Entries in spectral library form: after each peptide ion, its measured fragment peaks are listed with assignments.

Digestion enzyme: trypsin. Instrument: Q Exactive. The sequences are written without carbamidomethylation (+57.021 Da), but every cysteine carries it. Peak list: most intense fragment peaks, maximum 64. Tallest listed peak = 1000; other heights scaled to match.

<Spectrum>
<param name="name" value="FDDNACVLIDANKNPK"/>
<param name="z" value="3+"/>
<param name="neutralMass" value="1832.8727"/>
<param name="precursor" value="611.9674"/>
<masses>103.055 120.082 129.103 130.087 133.044 136.076 147.113 185.056 185.166 186.087 191.118 199.181 213.160 217.098 226.120 226.155 229.119 230.078 231.062 232.077 232.112 235.109 240.134 243.147 244.167 255.111 260.107 263.104 301.115 331.144 341.183 345.105 346.118 353.110 358.210 370.137 373.192 378.132 398.134 412.186 416.143 428.225 429.217 461.148 469.207 486.307 525.251 526.224 543.255 563.211 600.351 632.229 638.331 656.341 671.386 672.399 751.395 769.421 786.414 899.498 1012.580 1111.655 1112.642 1271.670</masses>
<heights>68 1000 77 16 42 15 28 27 32 25 22 23 20 112 42 21 19 67 26 43 66 98 20 39 94 14 43 51 65 29 23 44 19 25 69 28 21 19 14 15 66 28 16 13 14 28 19 18 60 35 24 15 17 44 64 24 22 44 146 134 161 32 26 45</heights>
<assignment>"" "Imm-F" "y1-H2O" "y1-NH3" "Imm-C(cam)" "" "y1" "" "internal VL-CO" "internal NA" "" "" "internal VL" "" "" "y2-H2O" "internal ID" "internal DN" "internal DD" "internal AC" "internal CV-CO" "a2" "" "internal NK" "y2" "" "internal CV" "b2" "internal DNA" "internal ACV" "y3-NH3" "internal DDN" "internal NAC" "" "y3" "" "internal CVL" "b3" "" "" "internal DDNA" "internal ANKN" "" "internal DNAC" "" "y4" "" "" "" "b5" "y5" "" "" "" "y6" "" "" "" "y7" "y8" "y9" "y10" "" "y11"</assignment>
</Spectrum>
Posterior probability: 99%

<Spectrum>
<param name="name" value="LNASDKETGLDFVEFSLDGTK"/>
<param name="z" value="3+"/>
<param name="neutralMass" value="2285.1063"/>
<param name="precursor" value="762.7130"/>
<masses>101.071 103.054 115.087 120.081 129.103 130.066 130.087 136.076 143.118 147.113 157.134 159.077 159.092 167.082 173.129 183.113 185.093 185.129 186.087 200.140 201.087 201.124 203.104 207.113 211.108 219.150 228.135 229.119 235.108 248.162 249.124 256.166 263.103 286.139 299.172 305.183 314.150 332.162 346.141 365.218 403.199 420.210 435.293 452.252 533.295 549.305 620.329 644.320 712.367 758.359 767.400 843.406 846.378 860.413 878.431 896.437 899.414 916.447 917.426 971.410 972.436 995.504 999.403 1144.557</masses>
<heights>45 50 50 1000 345 118 167 276 44 244 430 47 262 62 56 122 75 438 46 71 56 87 111 92 87 85 238 95 118 56 50 69 60 56 66 350 89 66 44 100 84 194 130 47 121 396 240 45 108 55 280 60 63 50 110 483 57 49 120 56 90 135 136 223</heights>
<assignment>"" "" "" "Imm-F" "y1-H2O" "" "y1-NH3" "" "" "y1" "" "internal AS" "" "" "internal SL-CO" "internal SL-H2O" "" "" "internal NA" "a2" "" "internal SL" "" "internal FS-CO" "b2-NH3" "" "b2" "internal LD" "internal FS" "y2" "" "" "internal DF" "internal GLD" "b3" "y3" "" "" "" "" "" "y4" "" "" "y5" "" "y6" "" "" "" "y7" "" "" "" "y8-H2O" "y8" "b9-NH3" "b9" "" "" "" "y9" "" "b11"</assignment>
</Spectrum>
Posterior probability: 99%

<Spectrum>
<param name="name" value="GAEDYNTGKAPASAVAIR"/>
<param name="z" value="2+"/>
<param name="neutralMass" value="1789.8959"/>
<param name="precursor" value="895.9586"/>
<masses>101.071 102.056 129.066 129.103 136.076 158.093 169.097 175.119 181.061 216.098 227.066 230.114 245.077 247.109 251.104 256.129 258.109 271.177 278.114 279.098 309.154 316.114 327.167 336.119 342.213 358.209 359.241 371.240 373.136 376.151 379.162 384.187 458.308 490.195 491.180 497.272 508.207 529.344 536.198 616.376 628.358 687.413 734.269 767.424 784.469 838.492 855.505 887.443 983.601 989.433 990.422 1007.444 1023.582 1040.623 1123.648 1141.672 1143.658 1238.695 1255.720 1256.706 1418.772 1763.208 1772.876 1790.909</masses>
<heights>67 73 159 99 152 16 20 153 28 81 47 15 122 22 50 22 62 31 42 31 17 29 54 28 14 19 71 64 159 36 28 27 44 20 50 53 65 35 55 46 23 34 19 48 1000 14 770 28 173 19 18 70 15 576 19 348 17 85 191 105 77 15 31 187</heights>
<assignment>"a2" "Imm-E" "b2" "" "Imm-Y" "y1-NH3" "internal AP" "y1" "" "internal NT" "internal ED-H2O" "a3" "internal ED" "" "internal DY-CO" "internal PAS" "b3" "y2-NH3" "internal YN" "internal DY" "" "internal AED" "internal APAS" "" "y3-NH3" "internal TGKA" "y3" "" "b4" "" "internal YNT" "" "y4" "" "" "internal PASAVA" "a5" "y5" "b5" "y6" "y13^2" "y7" "b7-NH3" "" "y8" "" "y9" "precursor-NH3^2" "y10" "b10-H2O" "b10-NH3" "b10" "y11-NH3" "y11" "y12-H2O" "y12" "" "y13-NH3" "y13" "" "y14" "" "" "precursor"</assignment>
</Spectrum>
Posterior probability: 99%